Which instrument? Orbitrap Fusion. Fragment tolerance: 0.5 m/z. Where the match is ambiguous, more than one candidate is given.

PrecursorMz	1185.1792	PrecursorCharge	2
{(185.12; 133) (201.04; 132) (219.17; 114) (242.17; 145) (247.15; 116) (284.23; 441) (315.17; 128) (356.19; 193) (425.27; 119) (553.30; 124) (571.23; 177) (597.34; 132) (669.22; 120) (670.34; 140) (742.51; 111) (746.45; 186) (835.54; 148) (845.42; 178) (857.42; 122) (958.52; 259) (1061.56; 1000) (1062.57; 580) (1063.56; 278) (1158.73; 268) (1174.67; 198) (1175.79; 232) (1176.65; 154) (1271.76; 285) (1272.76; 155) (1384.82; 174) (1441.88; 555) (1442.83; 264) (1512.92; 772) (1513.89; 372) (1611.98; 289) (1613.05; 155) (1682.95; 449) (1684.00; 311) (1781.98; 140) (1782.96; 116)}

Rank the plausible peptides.
QLMSQVAVAGLLTVLVSFLDVR(+10.01), near certain

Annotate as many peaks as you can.
y14 (1512.92); y13 (1441.88); y16 (1682.95); y2 (284.23); y14 13C (1513.89); y16 13C (1684.00); y15 (1611.98); y11 (1271.76); y10 (1158.73); y13 13C (1442.83); y8 (958.52); b3-NH3 (356.19); y6 (746.45); y7 (845.42); b5-NH3 (571.23); y12 (1384.82); y11 13C (1272.76); y15 13C (1613.05); b2 (242.17); y17 (1781.98); b6-NH3 (670.34); y1 (185.12); b8 (857.42); b6-H2O (669.22); y17 13C (1782.96)

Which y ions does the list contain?
y1, y2, y6, y7, y8, y10, y11, y12, y13, y14, y15, y16 and y17.

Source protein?
26S proteasome non-ATPase regulatory subunit 2 (PSMD2, Q13200), residues 786 to 807.

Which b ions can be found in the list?
b2 and b8.

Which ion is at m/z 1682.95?
m/z 1682.95: y16, the last 16 residues (AVAGLLTVLVSFLDVR), charge 1+.